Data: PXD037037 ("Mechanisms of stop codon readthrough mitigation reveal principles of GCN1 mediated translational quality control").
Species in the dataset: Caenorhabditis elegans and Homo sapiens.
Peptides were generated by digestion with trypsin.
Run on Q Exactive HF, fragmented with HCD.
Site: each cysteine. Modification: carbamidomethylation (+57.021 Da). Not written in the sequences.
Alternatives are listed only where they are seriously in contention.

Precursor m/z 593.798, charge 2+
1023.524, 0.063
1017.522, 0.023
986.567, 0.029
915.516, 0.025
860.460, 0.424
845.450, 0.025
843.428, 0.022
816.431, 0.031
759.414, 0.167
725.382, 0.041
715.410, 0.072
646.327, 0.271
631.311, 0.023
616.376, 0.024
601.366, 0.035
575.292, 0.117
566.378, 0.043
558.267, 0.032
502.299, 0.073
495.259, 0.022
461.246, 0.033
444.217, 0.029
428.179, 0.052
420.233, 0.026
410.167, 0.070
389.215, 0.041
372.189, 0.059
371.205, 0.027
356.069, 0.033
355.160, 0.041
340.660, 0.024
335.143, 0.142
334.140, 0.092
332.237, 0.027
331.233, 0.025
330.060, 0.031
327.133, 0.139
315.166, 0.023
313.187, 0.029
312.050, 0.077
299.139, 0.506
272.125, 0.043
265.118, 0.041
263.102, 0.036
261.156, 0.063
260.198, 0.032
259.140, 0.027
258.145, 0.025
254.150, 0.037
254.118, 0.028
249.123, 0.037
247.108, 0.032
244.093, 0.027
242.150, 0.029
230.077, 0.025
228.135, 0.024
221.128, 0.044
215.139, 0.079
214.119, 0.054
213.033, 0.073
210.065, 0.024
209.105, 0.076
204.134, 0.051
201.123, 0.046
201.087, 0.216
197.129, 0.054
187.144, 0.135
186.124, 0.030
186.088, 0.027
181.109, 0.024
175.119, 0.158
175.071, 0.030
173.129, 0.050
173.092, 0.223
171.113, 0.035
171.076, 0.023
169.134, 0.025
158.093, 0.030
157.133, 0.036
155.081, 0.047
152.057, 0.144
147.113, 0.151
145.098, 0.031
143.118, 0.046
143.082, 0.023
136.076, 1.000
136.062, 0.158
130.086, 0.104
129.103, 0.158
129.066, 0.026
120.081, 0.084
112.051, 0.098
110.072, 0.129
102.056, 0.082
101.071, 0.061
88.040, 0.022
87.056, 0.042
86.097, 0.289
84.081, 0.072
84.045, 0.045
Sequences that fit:
1) YYTLANNATR [very high]
PTMs: none
Cleavages seen: 7 of 9
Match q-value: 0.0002
Protein match: NadR/Ttd14 AAA domain-containing protein (unc-132, O01619)
Residues: 246-255
Precursor neutral mass: 1185.581 Da
Residues the ladder does not order: N7-T9
Ions assigned:
mz,ion
175.12,y(1)
461.25,y(4)
575.29,y(5)
646.33,y(6)
759.41,y(7)
860.46,y(8)
1023.52,y(9)
327.13,b(2)
428.18,b(3)
158.09,y(1)-NH3
259.14,y(2)-NH3
444.22,y(4)-NH3
558.27,y(5)-NH3
371.21,y(7)-H2O 2+
843.43,y(8)-NH3
410.17,b(3)-H2O
299.14,a(2)
145.10,int AT-CO
155.08,int AT-H2O
173.09,int AT
186.09,int AN
187.14,int TL-CO
197.13,int TL-H2O
215.14,int TL
247.11,int YT-H2O
265.12,int YT
86.10,L/I immonium
87.06,N immonium
136.08,Y immonium
Looks chimeric with: AEATVNVIQNK (2+, m/z 593.83): y(1) 147.11, b(2) 201.09, y(2) 261.16, b(3) 272.13, y(3) 389.22, y(4) 502.30, y(5) 601.37, y(6) 715.41, y(9) 986.57